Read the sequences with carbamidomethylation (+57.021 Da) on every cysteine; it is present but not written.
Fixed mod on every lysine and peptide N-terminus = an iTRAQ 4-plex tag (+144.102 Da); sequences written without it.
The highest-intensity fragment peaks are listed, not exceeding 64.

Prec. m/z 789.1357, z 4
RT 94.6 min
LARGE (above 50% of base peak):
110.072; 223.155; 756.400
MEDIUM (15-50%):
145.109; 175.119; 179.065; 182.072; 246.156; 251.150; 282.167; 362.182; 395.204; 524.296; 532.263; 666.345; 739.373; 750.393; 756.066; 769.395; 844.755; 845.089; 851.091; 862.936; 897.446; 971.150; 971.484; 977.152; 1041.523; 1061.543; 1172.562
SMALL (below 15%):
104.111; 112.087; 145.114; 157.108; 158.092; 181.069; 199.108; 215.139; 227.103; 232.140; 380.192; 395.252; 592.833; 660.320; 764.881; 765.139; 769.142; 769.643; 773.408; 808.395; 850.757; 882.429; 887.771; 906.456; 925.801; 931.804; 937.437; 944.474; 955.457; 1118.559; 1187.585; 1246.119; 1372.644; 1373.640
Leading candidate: HIEPELAGRDS(ph)PVRAEMPGNLQHYGR [99%]
Modified residues: phosphorylation on S11 | Theoretical neutral mass: 3152.5097 Da | Mass error: +1.3 ppm | Protein match: Vacuolar fusion protein CCZ1 homolog (Ccz1, Q8C1Y8) | Residues: 254-279
Ions assigned: {"y1 +R": 175.119, "y2 +G": 232.140, "y3 +Y": 395.204, "y4 +H": 532.263, "y5 +Q": 660.320, "y6 +L": 773.408, "y8 +GN": 944.474, "y9 +P": 1041.523, "y10 +M": 1172.562, "y12 +AE": 1372.644, "y13²⁺ +R": 764.881, "y15²⁺ +PV": 862.936, "b1 +H": 282.167, "b2 +I": 395.252, "b3 +E": 524.296, "b5 +PE": 750.393, "y1-H2O": 157.108, "y1-NH3": 158.092, "y16-H3PO4²⁺": 897.446, "y16-H2O²⁺": 937.437, "b11-H3PO4²⁺": 666.345, "imm(H)": 110.072, "imm(R-NH3)": 112.087, "cleaved tag": 145.109, "y12 isotope": 1373.640}

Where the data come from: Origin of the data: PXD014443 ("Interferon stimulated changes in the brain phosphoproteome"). Species sampled: Mus musculus. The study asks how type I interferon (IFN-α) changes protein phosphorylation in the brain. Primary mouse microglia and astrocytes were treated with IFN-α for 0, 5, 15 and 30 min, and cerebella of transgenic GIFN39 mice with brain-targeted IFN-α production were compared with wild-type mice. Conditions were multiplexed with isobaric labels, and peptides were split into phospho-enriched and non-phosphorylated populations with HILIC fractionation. Sample details: material: primary astrocytes; extract: singly phosphorylated peptides; fraction: 2. Digestion of the proteins employed trypsin. MS/MS acquired on Q Exactive.